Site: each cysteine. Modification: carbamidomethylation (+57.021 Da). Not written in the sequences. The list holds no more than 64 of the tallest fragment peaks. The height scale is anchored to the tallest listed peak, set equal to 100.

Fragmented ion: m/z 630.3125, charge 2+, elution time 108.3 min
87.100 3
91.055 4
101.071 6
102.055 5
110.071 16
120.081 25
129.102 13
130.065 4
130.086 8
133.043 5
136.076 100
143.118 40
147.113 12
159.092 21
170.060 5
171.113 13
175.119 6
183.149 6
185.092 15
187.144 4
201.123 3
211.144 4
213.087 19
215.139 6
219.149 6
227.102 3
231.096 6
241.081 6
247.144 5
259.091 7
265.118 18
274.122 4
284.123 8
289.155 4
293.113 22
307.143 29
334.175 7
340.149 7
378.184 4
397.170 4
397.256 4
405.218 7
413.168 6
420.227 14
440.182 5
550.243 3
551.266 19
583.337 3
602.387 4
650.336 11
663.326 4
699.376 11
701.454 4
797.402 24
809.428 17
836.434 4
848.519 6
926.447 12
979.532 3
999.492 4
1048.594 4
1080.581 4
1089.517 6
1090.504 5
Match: GLYEFVMLCK [very high]
Modified residues: only the fixed ones | Elemental formula: C58H90N12O15S2 | Precursor error: +1.1 ppm | Share of listed intensity explained: 61% | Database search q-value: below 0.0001 | Protein's organism: Nematostella vectensis | Precursor neutral mass: 1258.610 Da
Annotation: 102.06 imm. E | 120.08 imm. F | 129.10 y1-18 | 130.09 y1-17 | 133.04 imm. C(cam) | 136.08 imm. Y | 143.12 a2 | 147.11 y1 | 171.11 b2 | 219.15 internal-FV-28 | 247.14 internal-FV | 265.12 internal-YE-28 | 274.12 internal-LC | 293.11 internal-YE | 307.14 y2 | 334.18 b3 | 378.18 internal-FVM | 420.23 y3 | 440.18 internal-YEF | 551.27 y4 | 650.34 y5 | 797.40 y6 | 926.45 y7 | 1089.52 y8

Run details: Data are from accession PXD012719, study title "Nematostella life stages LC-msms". Species sampled: Nematostella vectensis. The protein sample was treated with trypsin for digestion. The fragmentation method was HCD, and the measurements were made on Q Exactive.